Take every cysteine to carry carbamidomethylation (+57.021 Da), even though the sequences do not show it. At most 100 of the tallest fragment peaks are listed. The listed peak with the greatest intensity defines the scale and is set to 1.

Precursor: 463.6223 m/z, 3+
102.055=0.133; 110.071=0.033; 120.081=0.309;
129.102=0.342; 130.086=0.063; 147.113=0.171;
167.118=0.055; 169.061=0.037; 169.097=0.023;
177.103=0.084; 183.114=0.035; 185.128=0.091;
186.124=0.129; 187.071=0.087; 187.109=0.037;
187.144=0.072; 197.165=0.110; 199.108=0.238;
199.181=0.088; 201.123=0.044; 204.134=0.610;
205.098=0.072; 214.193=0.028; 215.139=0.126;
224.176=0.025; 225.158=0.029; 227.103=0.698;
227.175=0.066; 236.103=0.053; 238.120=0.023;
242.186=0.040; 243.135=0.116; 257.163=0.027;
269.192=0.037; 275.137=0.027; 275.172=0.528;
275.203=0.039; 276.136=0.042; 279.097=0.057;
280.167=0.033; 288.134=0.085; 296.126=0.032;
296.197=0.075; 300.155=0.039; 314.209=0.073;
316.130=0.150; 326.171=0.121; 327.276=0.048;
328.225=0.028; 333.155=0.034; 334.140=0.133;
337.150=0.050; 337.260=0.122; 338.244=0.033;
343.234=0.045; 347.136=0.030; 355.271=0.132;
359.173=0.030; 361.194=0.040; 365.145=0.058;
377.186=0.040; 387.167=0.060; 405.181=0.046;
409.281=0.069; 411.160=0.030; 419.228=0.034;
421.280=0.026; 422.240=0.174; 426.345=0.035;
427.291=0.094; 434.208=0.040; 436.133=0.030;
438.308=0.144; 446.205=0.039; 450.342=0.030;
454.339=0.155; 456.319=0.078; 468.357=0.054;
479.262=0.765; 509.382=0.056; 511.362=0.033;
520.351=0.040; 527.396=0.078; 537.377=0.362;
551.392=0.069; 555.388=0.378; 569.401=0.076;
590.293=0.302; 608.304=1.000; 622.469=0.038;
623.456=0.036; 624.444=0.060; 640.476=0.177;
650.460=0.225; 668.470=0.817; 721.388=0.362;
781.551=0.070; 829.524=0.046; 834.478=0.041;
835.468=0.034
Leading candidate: KLLVTLIEGFAGK
Certainty: high
Mods: none
Elemental formula: C66H113N15O17
Matched intensity: 74%
Protein match: Transcription factor E(Y)2 (TGME49_212860, S8GRG7)
Location: 317-329
Taxon: Toxoplasma gondii
Observed mass: 1387.845 Da
Order not fixed by the main ion series: K1-L2
Fragment assignments:
102.055	Imm-E
120.081	Imm-F
129.102	y1-H2O
130.086	y1-NH3
147.113	y1
169.061	EG-H2O internal
177.103	GF-CO internal
183.114	VT-H2O internal
186.124	y2-H2O
187.071	EG internal
187.109	y2-NH3
187.144	TL-CO internal
199.181	LL-CO internal
201.123	VT internal
204.134	y2
205.098	GF internal
214.193	a2
215.139	TL internal
224.176	b2-H2O
225.158	b2-NH3
227.175	LL internal
242.186	b2
243.135	IE internal
257.163	y3-H2O
269.192	b5-H2O(2+)
275.172	y3
276.136	GFA internal
296.197	LVT-H2O internal
300.155	IEG internal
314.209	LVT internal
316.130	EGF-H2O internal
327.276	a3
328.225	TLI internal
333.155	GFAG internal
334.140	EGF internal
337.260	b3-H2O
338.244	b3-NH3
355.271	b3
361.194	y7(2+)
422.240	y4
426.345	a4
427.291	LLVT internal
454.339	b4
479.262	y5
537.377	b5-H2O
555.388	b5
590.293	y6-H2O
608.304	y6
640.476	a6
650.460	b6-H2O
668.470	b6
721.388	y7
781.551	b7
834.478	y8

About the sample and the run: In terms of species, the sample is from Toxoplasma gondii ME49. Protease used: trypsin. The instrument in this experiment was Orbitrap Eclipse.